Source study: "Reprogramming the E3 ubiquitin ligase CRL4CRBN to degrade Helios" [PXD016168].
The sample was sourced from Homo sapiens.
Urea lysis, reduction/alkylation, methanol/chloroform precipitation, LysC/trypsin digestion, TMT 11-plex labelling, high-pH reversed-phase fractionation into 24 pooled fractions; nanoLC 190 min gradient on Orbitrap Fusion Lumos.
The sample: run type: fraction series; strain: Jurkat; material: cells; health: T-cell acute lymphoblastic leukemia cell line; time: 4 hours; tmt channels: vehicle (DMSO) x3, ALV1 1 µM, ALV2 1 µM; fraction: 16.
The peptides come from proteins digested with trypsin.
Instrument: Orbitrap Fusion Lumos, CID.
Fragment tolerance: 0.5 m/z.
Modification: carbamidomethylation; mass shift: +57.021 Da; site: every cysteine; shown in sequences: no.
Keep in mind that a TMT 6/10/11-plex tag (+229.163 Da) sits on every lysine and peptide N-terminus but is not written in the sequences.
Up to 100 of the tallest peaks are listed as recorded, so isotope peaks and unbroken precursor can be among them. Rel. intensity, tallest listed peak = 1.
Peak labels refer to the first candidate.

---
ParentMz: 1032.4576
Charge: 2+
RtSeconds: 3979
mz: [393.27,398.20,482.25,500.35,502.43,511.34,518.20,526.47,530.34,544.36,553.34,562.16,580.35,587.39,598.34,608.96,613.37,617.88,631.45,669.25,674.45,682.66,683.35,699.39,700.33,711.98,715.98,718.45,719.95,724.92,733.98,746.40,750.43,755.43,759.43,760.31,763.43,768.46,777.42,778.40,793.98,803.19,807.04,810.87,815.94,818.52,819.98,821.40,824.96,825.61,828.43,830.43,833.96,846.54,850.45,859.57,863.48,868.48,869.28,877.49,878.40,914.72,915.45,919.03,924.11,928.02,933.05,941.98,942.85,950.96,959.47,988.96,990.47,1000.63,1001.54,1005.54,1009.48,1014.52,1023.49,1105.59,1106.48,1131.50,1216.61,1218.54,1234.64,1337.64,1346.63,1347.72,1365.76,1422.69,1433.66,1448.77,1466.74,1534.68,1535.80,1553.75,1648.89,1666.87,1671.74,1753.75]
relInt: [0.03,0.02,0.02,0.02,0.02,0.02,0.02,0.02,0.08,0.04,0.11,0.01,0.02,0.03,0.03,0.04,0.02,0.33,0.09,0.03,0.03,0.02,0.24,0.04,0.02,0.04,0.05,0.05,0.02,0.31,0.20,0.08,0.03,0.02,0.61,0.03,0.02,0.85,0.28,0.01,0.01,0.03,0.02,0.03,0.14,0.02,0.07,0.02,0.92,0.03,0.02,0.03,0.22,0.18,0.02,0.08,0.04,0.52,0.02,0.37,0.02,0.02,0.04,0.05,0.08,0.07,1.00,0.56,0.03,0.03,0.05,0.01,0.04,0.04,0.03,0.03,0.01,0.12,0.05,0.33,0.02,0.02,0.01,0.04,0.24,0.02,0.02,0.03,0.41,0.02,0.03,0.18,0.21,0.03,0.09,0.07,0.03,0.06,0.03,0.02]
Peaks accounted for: 393.27 (b1) | 398.20 (y3) | 502.43 (a2) | 511.34 (y4) | 530.34 (b2) | 553.34 (b8 2+) | 598.34 (y5) | 617.88 (b9 2+) | 631.45 (b3) | 683.35 (b10 2+) | 699.39 (y6) | 700.33 (y6 isotope) | 718.45 (b4) | 733.98 (b11 2+) | 777.42 (b12 2+) | 828.43 (b5-H2O) | 830.43 (y7) | 833.96 (b13 2+) | 846.54 (b5) | 877.49 (b14 2+) | 915.45 (b6-H2O) | 941.98 (b15 2+) | 959.47 (y8) | 990.47 (b7) | 1105.59 (b8) | 1106.48 (b8 isotope) | 1216.61 (b9-H2O) | 1218.54 (y11) | 1234.64 (b9) | 1346.63 (y12) | 1347.72 (b10-H2O) | 1365.76 (b10) | 1433.66 (y13) | 1448.77 (b11-H2O) | 1466.74 (b11) | 1534.68 (y14) | 1535.80 (b12-H2O) | 1553.75 (b12) | 1648.89 (b13-H2O) | 1666.87 (b13) | 1671.74 (y15)
Rank 1: YHTSQSGDEMTSLSEY (99%)
PTMs: only the fixed ones
Elemental formula: C84[13C]4H131N20[15N]O34S
Error: +0.7 ppm
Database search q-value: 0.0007
Protein match: Heat shock protein HSP 90-beta (HSP90AB1, P08238)
Peptide ends: one end was not made by the enzyme
Residues the ladder does not order: S6-G7